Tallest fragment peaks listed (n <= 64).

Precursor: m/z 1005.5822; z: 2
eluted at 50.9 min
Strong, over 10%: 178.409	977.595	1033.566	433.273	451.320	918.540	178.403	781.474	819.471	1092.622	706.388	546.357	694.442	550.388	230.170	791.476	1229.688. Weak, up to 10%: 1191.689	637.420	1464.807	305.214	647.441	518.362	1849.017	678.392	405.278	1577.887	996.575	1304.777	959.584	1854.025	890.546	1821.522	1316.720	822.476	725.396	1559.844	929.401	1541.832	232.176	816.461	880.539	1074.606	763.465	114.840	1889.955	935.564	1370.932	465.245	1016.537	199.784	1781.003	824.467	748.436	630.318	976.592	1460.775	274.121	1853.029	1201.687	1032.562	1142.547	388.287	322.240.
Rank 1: [TMTpro]-QIC[Carbamidomethyl]LVDPVSGSVK[TMTpro]
Reliability: very strong
Monoisotopic mass: 2009.1476 Da; Share of listed intensity explained: 73%; Bond coverage: 12 of 12; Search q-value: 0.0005; Observed mass: 2009.150 Da; Residues whose order the peaks leave open: none
Peak identities:
274.12: int IC[Carbamidomethyl]
305.21: cleaved tag
405.28: a1
433.27: b1
451.32: y1
518.36: a2
546.36: b2
550.39: y2
637.42: y3
678.39: a3
694.44: y4
706.39: b3
763.47: y5-H2O
781.47: y5
791.48: a4
819.47: b4
880.54: y6
890.55: a5
918.54: b5
959.58: y7-H2O
977.60: y7
996.58: prec-H2O++
1016.54: b6-NH3
1033.57: b6
1074.61: y8-H2O
1092.62: y8
1191.69: y9
1201.69: a8
1229.69: b8
1304.78: y10
1316.72: b9
1460.78: b11
1464.81: y11
1541.83: b12-H2O
1559.84: b12
1577.89: y12

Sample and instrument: Organism of origin: Homo sapiens. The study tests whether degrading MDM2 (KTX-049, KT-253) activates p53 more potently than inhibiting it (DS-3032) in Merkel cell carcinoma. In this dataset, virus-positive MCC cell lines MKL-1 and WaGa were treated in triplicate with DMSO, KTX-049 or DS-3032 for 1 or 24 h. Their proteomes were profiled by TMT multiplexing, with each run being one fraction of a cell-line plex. Proteins were digested with trypsin. Fragmentation by HCD; spectra measured on Orbitrap Fusion Lumos.